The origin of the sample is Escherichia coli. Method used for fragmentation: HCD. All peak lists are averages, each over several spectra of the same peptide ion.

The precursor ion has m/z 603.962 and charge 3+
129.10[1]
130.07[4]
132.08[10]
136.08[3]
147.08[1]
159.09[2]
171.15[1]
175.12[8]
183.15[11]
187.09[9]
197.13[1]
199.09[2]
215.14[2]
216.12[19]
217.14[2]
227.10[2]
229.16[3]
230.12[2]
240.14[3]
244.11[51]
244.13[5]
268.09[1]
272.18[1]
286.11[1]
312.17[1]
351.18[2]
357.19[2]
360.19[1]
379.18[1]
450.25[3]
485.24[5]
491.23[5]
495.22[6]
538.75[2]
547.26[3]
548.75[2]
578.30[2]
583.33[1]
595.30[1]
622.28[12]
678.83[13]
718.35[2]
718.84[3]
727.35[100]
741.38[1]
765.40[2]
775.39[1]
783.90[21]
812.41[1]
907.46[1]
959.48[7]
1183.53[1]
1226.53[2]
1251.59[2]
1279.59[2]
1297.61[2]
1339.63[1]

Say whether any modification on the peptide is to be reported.
Reportable modification: yes; a sodium ion in place of a proton on D7.

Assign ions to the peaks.
175.12 is y1 +R | 450.25 is y4 +GFA | 578.30 is y5 +Q | 741.38 is y6 +Y | 812.41 is y7 +A | 959.48 is y8 +F | 548.75 is y9++ +D(na) | 622.28 is y10++ +F | 678.83 is y11++ +L | 727.35 is y12++ +P | 485.24 is y12+++ | 783.90 is y13++ +L | 244.11 is b2 +GW | 357.19 is b3 +L | 1226.53 is y10-NH3 | 1339.63 is y11-NH3 | 718.35 is y12-H2O++ | 718.84 is y12-NH3++ | 775.39 is y13-NH3++ | 216.12 is a2 | 495.22 is PLFD(na) internal | 136.08 is Imm-Y | 159.09 is Imm-W

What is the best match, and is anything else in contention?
{"GWLPLFDFAYQGFAR with a sodium ion in place of a proton (+21.982 Da); the site is not settled": 0.99}